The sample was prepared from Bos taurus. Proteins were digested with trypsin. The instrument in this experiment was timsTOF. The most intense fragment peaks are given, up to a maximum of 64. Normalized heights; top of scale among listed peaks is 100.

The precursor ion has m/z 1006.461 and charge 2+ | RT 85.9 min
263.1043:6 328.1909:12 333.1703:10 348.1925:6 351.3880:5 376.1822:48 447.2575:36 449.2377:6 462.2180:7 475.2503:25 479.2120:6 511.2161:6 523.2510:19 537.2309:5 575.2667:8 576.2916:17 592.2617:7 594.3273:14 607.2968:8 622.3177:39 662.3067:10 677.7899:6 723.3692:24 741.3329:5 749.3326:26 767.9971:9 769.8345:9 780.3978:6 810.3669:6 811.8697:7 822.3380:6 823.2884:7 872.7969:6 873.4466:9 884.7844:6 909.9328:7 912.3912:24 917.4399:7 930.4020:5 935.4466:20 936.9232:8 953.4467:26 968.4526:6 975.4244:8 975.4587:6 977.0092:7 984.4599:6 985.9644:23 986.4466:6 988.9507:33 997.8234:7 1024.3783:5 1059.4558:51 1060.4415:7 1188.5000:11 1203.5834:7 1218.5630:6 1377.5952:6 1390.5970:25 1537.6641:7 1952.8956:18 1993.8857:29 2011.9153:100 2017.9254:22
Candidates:
  FDLVFTTEFYSAEEGEK (99%)
Elemental formula: C93H130N18O32
Matched intensity: 58%
Cleavages seen: 12 of 16
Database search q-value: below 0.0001
Protein match: Retinoic acid receptor responder (Tazarotene induced) 1 (RARRES1, Q0P5D6)
Protein positions: 100-116
Species: Bos taurus
Observed mass: 2010.907 Da
Stretches of unproven order: F1-D2, A12-E13, G15-K17
Labelled peaks:
263.1043 6 b2
328.1909 12 ?
333.1703 10 y3
348.1925 6 a3
351.3880 5 ?
376.1822 48 b3
447.2575 36 a4
449.2377 6 VFTT internal
462.2180 7 y4
475.2503 25 b4
479.2120 6 FTTE internal
511.2161 6 ?
523.2510 19 ?
537.2309 5 ?
575.2667 8 ?
576.2916 17 ?
592.2617 7 ?
594.3273 14 a5
607.2968 8 ?
622.3177 39 b5
662.3067 10 y6
677.7899 6 ?
723.3692 24 b6
741.3329 5 ?
749.3326 26 y7
767.9971 9 ?
769.8345 9 ?
780.3978 6 ?
810.3669 6 y14-NH3²⁺
811.8697 7 ?
822.3380 6 ?
823.2884 7 ?
872.7969 6 ?
873.4466 9 ?
884.7844 6 ?
909.9328 7 ?
912.3912 24 y8
917.4399 7 ?
930.4020 5 ?
935.4466 20 b8-H2O
936.9232 8 ?
953.4467 26 b8
968.4526 6 ?
975.4244 8 ?
975.4587 6 ?
977.0092 7 ?
984.4599 6 ?
985.9644 23 ?
986.4466 6 ?
988.9507 33 ?
997.8234 7 ?
1024.3783 5 ?
1059.4558 51 y9
1060.4415 7 ?
1188.5000 11 y10
1203.5834 7 ?
1218.5630 6 ?
1377.5952 6 ?
1390.5970 25 y12
1537.6641 7 y13
1952.8956 18 ?
1993.8857 29 ?
2011.9153 100 precursor
2017.9254 22 ?